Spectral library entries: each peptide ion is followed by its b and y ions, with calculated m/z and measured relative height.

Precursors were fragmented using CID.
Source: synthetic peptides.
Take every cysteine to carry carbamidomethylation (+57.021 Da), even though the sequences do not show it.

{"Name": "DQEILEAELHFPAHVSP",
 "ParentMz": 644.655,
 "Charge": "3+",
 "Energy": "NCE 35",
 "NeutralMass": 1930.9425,
 "data": [[203.103,12,"y(2)"],[220.119,1,"y(4)++"],[244.093,112,"b(2)"],[302.171,8,"y(3)"],[304.164,1,"y(6)++"],[373.135,116,"b(3)"],[439.230,5,"y(4)"],[446.227,9,"y(8)++"],[486.219,84,"b(4)"],[502.769,20,"y(9)++"],[510.267,6,"y(5)"],[567.291,40,"y(10)++"],[589.788,18,"b(10)++"],[599.304,66,"b(5)"],[602.809,42,"y(11)++"],[607.320,36,"y(6)"],[663.322,2,"b(11)++"],[667.330,110,"y(12)++"],[711.849,3,"b(12)++"],[723.872,367,"y(13)++"],[728.346,17,"b(6)"],[747.367,4,"b(13)++"],[754.388,16,"y(7)"],[780.414,465,"y(14)++"],[799.383,13,"b(7)"],[815.897,26,"b(14)++"],[844.936,999,"y(15)++"],[865.431,85,"b(15)++"],[891.447,17,"y(8)"],[908.947,172,"b(16)++"],[908.965,172,"y(16)++"],[928.426,5,"b(8)"],[1004.531,4,"y(9)"],[1041.510,4,"b(9)"],[1133.574,1,"y(10)"],[1178.569,2,"b(10)"],[1204.611,1,"y(11)"],[1325.637,1,"b(11)"],[1333.654,1,"y(12)"],[1446.738,1,"y(13)"],[1493.727,1,"b(13)"]]}

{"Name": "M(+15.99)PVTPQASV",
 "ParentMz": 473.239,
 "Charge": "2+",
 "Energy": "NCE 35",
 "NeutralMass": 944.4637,
 "data": [[205.118,511,"y(2)"],[245.095,19,"b(2)"],[276.155,136,"y(3)"],[344.164,84,"b(3)"],[445.212,705,"b(4)"],[501.267,158,"y(5)"],[542.264,5,"b(5)"],[602.314,114,"y(6)"],[670.323,340,"b(6)"],[701.383,29,"y(7)"],[741.360,999,"b(7)"],[798.436,6,"y(8)"],[828.392,594,"b(8)"]]}

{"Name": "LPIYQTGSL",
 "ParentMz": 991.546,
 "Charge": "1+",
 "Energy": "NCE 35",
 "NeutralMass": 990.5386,
 "data": [[324.228,67,"b(3)"],[377.203,120,"y(4)"],[487.292,364,"b(4)"],[505.262,207,"y(5)"],[615.350,999,"b(5)"],[668.325,477,"y(6)"],[716.398,487,"b(6)"],[773.419,290,"b(7)"],[781.409,46,"y(7)"],[860.451,454,"b(8)"],[878.462,377,"y(8)"]]}

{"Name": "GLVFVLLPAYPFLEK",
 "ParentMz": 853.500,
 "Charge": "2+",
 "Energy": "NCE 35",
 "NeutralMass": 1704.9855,
 "data": [[276.155,4,"y(2)"],[389.239,7,"y(3)"],[417.250,20,"b(4)"],[516.318,59,"b(5)"],[536.308,6,"y(4)"],[539.303,4,"y(9)++"],[629.402,183,"b(6)"],[633.361,96,"y(5)"],[718.913,384,"y(12)++"],[742.486,673,"b(7)"],[768.447,30,"y(13)++"],[796.424,22,"y(6)"],[824.989,7,"y(14)++"],[839.539,12,"b(8)"],[867.461,9,"y(7)"],[910.576,17,"b(9)"],[964.514,999,"y(8)"],[1073.639,50,"b(10)"],[1077.598,159,"y(9)"],[1190.682,81,"y(10)"],[1289.750,24,"y(11)"],[1317.760,6,"b(12)"],[1430.845,10,"b(13)"],[1436.819,3,"y(12)"],[1559.887,17,"b(14)"]]}

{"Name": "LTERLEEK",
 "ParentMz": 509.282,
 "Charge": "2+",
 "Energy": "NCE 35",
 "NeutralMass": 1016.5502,
 "data": [[147.113,21,"y(1)"],[215.139,26,"b(2)"],[250.645,3,"b(4)++"],[276.155,271,"y(2)"],[337.695,16,"y(5)++"],[344.182,3,"b(3)"],[371.708,7,"b(6)++"],[402.217,25,"y(6)++"],[405.198,13,"y(3)"],[436.230,8,"b(7)++"],[452.740,114,"y(7)++"],[500.283,282,"b(4)"],[518.282,14,"y(4)"],[613.367,44,"b(5)"],[674.383,74,"y(5)"],[742.409,999,"b(6)"],[803.426,98,"y(6)"],[871.452,381,"b(7)"],[904.473,33,"y(7)"]]}

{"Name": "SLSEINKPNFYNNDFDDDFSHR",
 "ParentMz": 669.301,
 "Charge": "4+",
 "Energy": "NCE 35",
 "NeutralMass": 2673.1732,
 "data": [[200.109,8,"y(3)++"],[201.123,131,"b(2)"],[273.643,15,"y(4)++"],[288.155,50,"b(3)"],[312.178,15,"y(2)"],[331.156,12,"y(5)++"],[346.814,2,"y(8)+++"],[385.156,5,"y(9)+++"],[388.670,21,"y(6)++"],[399.210,114,"y(3)"],[417.198,53,"b(4)"],[423.171,14,"y(10)+++"],[435.240,2,"b(8)++"],[461.185,8,"y(11)+++"],[492.261,18,"b(9)++"],[515.539,25,"y(12)+++"],[519.717,87,"y(8)++"],[530.282,67,"b(5)"],[546.278,28,"y(4)"],[564.562,31,"y(13)+++"],[565.796,38,"b(10)++"],[577.231,27,"y(9)++"],[634.252,21,"y(10)++"],[634.927,155,"y(15)+++"],[644.325,52,"b(6)"],[691.274,82,"y(11)++"],[704.349,13,"b(12)++"],[715.640,999,"y(17)+++"],[753.335,915,"y(18)+++"],[761.370,11,"b(13)++"],[772.805,135,"y(12)++"],[776.332,34,"y(6)"],[796.349,842,"y(19)+++"],[846.340,49,"y(13)++"],[869.473,18,"b(8)"],[891.359,59,"y(7)"],[892.418,18,"b(15)++"],[951.888,16,"y(15)++"],[983.516,2,"b(9)"],[1007.445,1,"b(17)++"],[1015.935,7,"y(16)++"],[1038.427,23,"y(8)"],[1064.958,23,"b(18)++"],[1130.584,9,"b(10)"],[1153.454,2,"y(9)"],[1237.536,1,"y(20)++"]]}

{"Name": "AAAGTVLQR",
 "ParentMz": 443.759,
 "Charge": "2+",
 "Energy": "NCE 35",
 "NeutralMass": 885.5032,
 "data": [[143.081,185,"b(2)"],[175.119,115,"y(1)"],[214.119,177,"b(3)"],[258.169,6,"y(4)++"],[271.140,141,"b(4)"],[303.178,358,"y(2)"],[308.692,35,"y(5)++"],[337.203,25,"y(6)++"],[372.188,247,"b(5)"],[372.722,913,"y(7)++"],[408.240,160,"y(8)++"],[416.262,999,"y(3)"],[471.256,362,"b(6)"],[515.330,618,"y(4)"],[584.340,155,"b(7)"],[616.378,290,"y(5)"],[673.399,582,"y(6)"],[712.399,89,"b(8)"],[744.436,592,"y(7)"],[815.473,3,"y(8)"]]}

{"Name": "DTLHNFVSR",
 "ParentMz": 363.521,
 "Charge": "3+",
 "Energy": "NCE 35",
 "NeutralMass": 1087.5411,
 "data": [[175.119,46,"y(1)"],[181.113,9,"y(3)++"],[217.082,160,"b(2)"],[234.116,4,"b(4)++"],[254.648,28,"y(4)++"],[262.151,244,"y(2)"],[291.138,9,"b(5)++"],[311.669,45,"y(5)++"],[330.166,17,"b(3)"],[361.219,10,"y(3)"],[380.198,78,"y(6)++"],[414.206,85,"b(7)++"],[436.741,999,"y(7)++"],[457.722,11,"b(8)++"],[467.225,7,"b(4)"],[487.264,50,"y(8)++"],[508.288,10,"y(4)"],[581.268,5,"b(5)"],[622.331,9,"y(5)"],[728.336,17,"b(6)"],[759.390,1,"y(6)"]]}

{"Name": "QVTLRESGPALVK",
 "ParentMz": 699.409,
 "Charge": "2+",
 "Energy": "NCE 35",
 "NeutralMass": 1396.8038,
 "data": [[228.134,142,"b(2)"],[246.181,226,"y(2)"],[329.182,95,"b(3)"],[336.208,4,"y(7)++"],[359.265,142,"y(3)"],[364.208,24,"b(6)++"],[430.302,58,"y(4)"],[436.235,47,"b(8)++"],[442.266,69,"b(4)"],[478.780,11,"y(9)++"],[484.762,63,"b(9)++"],[520.280,421,"b(10)++"],[527.355,554,"y(5)"],[535.322,158,"y(10)++"],[576.822,373,"b(11)++"],[584.377,496,"y(6)"],[598.367,278,"b(5)"],[626.356,289,"b(12)++"],[635.380,535,"y(12)++"],[671.409,999,"y(7)"],[727.410,123,"b(6)"],[800.451,173,"y(8)"],[814.442,175,"b(7)"],[871.463,206,"b(8)"],[956.552,44,"y(9)"],[968.516,82,"b(9)"],[1039.553,429,"b(10)"],[1069.636,89,"y(10)"],[1152.637,945,"b(11)"],[1170.684,236,"y(11)"],[1251.706,733,"b(12)"],[1269.753,91,"y(12)"]]}